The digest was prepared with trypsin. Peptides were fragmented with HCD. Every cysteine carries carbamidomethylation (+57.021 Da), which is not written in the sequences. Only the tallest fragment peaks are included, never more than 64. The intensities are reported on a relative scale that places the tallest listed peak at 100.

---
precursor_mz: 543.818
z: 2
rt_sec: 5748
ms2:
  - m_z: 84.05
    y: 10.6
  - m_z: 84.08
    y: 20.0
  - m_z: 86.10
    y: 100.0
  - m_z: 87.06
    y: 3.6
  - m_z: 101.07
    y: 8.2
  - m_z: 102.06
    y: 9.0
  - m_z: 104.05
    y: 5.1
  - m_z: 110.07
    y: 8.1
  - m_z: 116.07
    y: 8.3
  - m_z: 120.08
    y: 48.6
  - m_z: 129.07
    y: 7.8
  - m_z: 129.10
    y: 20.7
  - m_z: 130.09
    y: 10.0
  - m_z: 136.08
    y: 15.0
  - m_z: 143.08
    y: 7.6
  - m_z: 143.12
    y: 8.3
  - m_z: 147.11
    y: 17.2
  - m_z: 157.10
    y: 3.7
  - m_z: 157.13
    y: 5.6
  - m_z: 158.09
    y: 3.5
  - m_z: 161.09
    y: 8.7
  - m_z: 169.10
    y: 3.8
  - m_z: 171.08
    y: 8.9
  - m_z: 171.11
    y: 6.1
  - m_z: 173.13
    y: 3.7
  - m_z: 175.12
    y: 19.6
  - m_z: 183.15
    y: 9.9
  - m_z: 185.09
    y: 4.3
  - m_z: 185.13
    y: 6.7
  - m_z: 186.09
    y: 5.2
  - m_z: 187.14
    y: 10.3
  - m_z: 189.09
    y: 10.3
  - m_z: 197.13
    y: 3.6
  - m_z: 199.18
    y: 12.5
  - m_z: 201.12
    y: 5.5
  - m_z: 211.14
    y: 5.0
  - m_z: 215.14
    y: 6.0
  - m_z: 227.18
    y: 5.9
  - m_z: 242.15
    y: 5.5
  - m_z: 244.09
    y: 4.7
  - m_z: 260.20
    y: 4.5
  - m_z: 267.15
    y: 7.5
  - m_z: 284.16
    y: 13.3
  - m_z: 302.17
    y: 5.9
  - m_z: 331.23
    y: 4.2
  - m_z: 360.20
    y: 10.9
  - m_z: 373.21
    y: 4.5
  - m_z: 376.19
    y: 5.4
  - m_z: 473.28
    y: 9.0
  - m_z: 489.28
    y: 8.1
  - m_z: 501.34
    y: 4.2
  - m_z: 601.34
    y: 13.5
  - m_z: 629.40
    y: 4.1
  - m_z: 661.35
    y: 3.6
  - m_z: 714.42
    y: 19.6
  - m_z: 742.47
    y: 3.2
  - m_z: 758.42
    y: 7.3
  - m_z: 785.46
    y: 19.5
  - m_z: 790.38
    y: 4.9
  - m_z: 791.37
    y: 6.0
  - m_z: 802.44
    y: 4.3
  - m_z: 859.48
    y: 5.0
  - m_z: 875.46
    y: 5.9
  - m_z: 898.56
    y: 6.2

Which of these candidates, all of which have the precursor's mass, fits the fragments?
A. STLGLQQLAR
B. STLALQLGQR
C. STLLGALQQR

(B)

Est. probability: 0.99
Peak annotations: 86.10: imm. L/I, 175.12: y1, 714.42: y6, 785.46: y7, 601.34: y5, 284.16: b3-H2O, 360.20: y3, 84.05: imm. Q-NH3, 189.09: b2, 473.28: y4, 171.08: b2-H2O, 161.09: a2, 101.07: imm. Q, 898.56: y8, 302.17: b3, 373.21: b4, 158.09: y1-NH3